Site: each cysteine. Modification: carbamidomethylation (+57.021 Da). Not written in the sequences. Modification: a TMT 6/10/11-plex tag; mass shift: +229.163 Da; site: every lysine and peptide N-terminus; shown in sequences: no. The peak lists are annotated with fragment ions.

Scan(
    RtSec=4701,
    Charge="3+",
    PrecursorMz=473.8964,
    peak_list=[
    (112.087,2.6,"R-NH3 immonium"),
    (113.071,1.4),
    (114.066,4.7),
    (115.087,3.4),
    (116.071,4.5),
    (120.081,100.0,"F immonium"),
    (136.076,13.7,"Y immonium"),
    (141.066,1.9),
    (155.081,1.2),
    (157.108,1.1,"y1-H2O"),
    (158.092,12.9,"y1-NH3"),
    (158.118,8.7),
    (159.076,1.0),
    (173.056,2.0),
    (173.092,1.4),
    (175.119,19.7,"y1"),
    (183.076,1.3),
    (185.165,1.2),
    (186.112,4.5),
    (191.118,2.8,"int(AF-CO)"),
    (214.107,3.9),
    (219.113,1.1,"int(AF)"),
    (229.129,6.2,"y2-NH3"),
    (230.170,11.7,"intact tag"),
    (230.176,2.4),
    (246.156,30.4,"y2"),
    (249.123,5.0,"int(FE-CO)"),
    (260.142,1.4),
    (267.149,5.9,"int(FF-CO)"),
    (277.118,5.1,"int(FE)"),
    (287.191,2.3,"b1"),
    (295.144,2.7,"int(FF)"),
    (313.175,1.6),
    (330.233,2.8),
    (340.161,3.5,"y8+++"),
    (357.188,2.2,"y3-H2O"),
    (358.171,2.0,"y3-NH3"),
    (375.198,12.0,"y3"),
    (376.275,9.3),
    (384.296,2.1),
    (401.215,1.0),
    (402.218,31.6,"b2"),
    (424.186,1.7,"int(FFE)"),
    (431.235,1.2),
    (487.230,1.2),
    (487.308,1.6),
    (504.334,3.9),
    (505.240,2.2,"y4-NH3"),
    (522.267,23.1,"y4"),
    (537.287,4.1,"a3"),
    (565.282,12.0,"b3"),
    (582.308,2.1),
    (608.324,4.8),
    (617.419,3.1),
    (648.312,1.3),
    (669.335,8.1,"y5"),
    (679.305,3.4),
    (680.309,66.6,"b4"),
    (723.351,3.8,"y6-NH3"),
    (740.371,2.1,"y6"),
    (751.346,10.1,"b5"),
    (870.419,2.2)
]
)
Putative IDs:
1. GDYDAFFEAR, 99%
Formula: C62[13C]4H91N14[15N]O20
Monoisotopic mass: 1418.6669 Da
Explained intensity: 83%
Bonds covered: 9 of 9
Observed mass: 1418.667 Da
Residues the ladder does not order: none

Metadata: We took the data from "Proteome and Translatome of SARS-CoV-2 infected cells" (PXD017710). Species of origin: Homo sapiens. Sample conditions: run type: fraction series; material: cells; fraction: 2. Proteins were cut into peptides with trypsin. The mass spectrometer used was Q Exactive HF, with HCD as the fragmentation method.